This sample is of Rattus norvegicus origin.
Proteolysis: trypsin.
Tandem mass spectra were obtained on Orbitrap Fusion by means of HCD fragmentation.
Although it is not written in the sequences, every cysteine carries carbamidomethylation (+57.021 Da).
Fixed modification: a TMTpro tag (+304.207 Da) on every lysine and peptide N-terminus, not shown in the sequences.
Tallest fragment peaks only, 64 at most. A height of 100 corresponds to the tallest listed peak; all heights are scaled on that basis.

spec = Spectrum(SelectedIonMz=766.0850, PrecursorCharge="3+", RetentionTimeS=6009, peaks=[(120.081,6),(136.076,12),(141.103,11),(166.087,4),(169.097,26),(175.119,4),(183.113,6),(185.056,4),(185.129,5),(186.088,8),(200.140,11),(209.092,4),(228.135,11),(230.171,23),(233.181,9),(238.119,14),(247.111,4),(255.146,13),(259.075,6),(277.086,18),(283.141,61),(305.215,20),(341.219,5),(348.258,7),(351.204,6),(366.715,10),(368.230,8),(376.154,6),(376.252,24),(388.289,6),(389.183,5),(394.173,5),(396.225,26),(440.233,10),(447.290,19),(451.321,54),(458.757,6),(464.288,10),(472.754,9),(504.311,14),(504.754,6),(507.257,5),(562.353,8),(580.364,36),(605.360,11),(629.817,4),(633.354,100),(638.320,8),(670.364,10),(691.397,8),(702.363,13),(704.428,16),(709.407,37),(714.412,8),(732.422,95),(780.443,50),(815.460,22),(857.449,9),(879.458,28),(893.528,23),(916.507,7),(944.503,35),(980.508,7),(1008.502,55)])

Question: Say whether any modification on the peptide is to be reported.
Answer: Affirmative: oxidation on M6.

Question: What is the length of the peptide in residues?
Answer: It has 16 residues.

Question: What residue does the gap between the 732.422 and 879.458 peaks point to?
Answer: Difference 147.036, in line with methionine (M) with oxidation (residue mass 147.035).

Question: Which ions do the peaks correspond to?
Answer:
y1: 451.321
y2: 580.364
y3: 709.407
y4: 780.443
y5: 893.528
b1: 376.252
b2: 447.290
b3: 504.311
b4: 633.354
b5: 732.422
b6: 879.458
b7: 1008.502
y2-18: 562.353
y3-18: 691.397
b5-18: 714.412
b6-64: 815.460
b7-64: 944.503
a1: 348.258
a4: 605.360
a5: 704.428
a7: 980.508
int PA-28: 141.103
int PA: 169.097
int LA: 185.129
int AN: 186.088
int NL-28: 200.140
int NL: 228.135
int VM[Oxidation]: 247.111
int M[Oxidation]E-18: 259.075
int M[Oxidation]E: 277.086
int PAN: 283.141
int NLL: 341.219
int EVM[Oxidation]: 376.154
int PANL: 396.225
whole tag: 305.215

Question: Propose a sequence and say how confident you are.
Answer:
1. AAGEVM[Oxidation]EPANLLAEEK (99%)

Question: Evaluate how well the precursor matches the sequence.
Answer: The calculated m/z is 766.0832, so the error is +2.4 ppm.

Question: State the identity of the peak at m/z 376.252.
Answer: m/z 376.252 = b1; the first residue (A), charge 1+.

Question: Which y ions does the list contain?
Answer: y1, y2, y3, y4 and y5.